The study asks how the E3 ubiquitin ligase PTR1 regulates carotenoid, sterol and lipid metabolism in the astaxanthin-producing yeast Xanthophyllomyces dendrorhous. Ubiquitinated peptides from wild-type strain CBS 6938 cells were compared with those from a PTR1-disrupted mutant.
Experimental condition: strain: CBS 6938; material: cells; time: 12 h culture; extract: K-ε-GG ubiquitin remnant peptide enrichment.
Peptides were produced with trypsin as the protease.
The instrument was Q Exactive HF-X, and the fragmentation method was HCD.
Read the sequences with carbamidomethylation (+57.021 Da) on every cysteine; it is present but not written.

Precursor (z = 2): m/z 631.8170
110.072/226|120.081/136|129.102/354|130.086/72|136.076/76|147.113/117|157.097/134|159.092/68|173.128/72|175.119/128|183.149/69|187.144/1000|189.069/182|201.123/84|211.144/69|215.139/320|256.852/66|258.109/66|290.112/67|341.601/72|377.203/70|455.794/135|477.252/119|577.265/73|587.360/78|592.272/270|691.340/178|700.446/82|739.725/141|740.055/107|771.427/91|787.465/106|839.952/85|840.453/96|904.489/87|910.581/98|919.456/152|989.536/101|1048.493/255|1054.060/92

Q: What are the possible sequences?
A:
* TLEDIVN(+0.98)GWSK	98%

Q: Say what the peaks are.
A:
147.113: y1 +K
592.272: y5
691.340: y6 +V
919.456: y8 +DI
1048.493: y9 +E
215.139: b2 +TL
129.102: y1-H2O
130.086: y1-NH3
187.144: a2
159.092: Imm-W

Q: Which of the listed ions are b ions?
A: b2.